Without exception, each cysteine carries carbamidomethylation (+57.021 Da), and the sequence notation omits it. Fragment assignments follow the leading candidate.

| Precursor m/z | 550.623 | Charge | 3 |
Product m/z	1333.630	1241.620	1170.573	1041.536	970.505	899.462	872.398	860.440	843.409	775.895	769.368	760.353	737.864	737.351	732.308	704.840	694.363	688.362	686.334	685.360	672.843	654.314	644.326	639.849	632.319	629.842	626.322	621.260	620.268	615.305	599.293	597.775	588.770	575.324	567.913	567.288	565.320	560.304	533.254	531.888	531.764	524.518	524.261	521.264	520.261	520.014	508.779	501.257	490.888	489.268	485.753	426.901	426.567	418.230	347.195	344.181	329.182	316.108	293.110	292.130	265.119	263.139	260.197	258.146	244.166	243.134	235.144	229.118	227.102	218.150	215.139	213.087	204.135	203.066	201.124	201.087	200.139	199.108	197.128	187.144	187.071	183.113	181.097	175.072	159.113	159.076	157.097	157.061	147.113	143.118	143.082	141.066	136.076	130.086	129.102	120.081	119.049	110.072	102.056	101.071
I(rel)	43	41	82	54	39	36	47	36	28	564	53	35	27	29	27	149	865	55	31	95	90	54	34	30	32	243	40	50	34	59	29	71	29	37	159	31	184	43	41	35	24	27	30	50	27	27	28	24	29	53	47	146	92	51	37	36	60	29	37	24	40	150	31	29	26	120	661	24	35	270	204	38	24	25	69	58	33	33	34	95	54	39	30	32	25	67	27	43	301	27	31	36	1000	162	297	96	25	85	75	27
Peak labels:
102.056	imm. E
129.102	y1-H2O
130.086	y1-NH3
136.076	imm. Y
141.066	internal TG-H2O
143.082	internal AA
147.113	y1
159.076	internal TG
200.139	y2-H2O
201.087	internal AE
201.124	y2-NH3
215.139	internal EL-CO
218.150	y2
235.144	a2
243.134	internal EL
263.139	b2
329.182	y3-H2O
347.195	y3
418.230	y4
489.268	y5
501.257	b9-H2O++
508.779	y11++
560.304	y6
565.320	y12++
629.842	y13++
685.360	y14-H2O++
688.362	y8
694.363	y14++
775.895	y15++
860.440	y10
Proposed peptides:
1) VYEELRATGAAAAEAK (confidence 99%)
Formula: C71H116N20O25
Theoretical neutral mass: 1648.8420 Da
Matched intensity: 65%
Order not shown by the fragments: A7-T8, G9-A10

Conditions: Origin (species): Homo sapiens. Conditions of this sample: material: colorectal tissue, microdissected cells (FFPE); clinical group: adenoma. Protein digestion was performed with trypsin. Peptides were fragmented with HCD.